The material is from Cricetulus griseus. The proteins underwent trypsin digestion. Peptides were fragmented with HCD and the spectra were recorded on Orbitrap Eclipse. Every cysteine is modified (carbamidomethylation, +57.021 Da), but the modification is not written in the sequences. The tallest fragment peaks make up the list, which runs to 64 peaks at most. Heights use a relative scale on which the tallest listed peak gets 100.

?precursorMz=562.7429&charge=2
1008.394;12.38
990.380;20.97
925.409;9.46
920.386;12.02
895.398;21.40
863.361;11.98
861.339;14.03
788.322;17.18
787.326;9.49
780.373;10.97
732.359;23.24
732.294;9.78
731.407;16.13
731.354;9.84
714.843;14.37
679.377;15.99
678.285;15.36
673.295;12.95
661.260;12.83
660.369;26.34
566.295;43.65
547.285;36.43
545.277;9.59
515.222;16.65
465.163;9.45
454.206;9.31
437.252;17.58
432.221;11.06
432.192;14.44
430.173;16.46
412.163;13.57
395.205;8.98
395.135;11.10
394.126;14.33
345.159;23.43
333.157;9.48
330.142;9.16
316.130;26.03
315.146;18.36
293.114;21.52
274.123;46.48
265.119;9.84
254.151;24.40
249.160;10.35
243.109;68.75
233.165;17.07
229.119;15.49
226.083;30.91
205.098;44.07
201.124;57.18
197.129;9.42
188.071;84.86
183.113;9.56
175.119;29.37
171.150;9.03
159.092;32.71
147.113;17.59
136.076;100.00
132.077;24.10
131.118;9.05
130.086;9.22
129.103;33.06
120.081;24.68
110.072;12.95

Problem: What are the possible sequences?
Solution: NQSQGYNQW (prob. 99%)

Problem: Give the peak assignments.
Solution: 205.098 y1; 333.157 y2; 243.109 b2; 330.142 b3; 515.222 b5; 678.285 b6; 920.386 b8; 315.146 y2-H2O; 316.130 y2-NH3; 430.173 y3-NH3; 226.083 b2-NH3; 661.260 b6-NH3; 136.076 imm. Y; 159.092 imm. W

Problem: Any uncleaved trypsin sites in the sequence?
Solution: There are none.

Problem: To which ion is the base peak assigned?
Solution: Ion: imm. Y. m/z: 136.076. Corresponds to the immonium ion of tyrosine.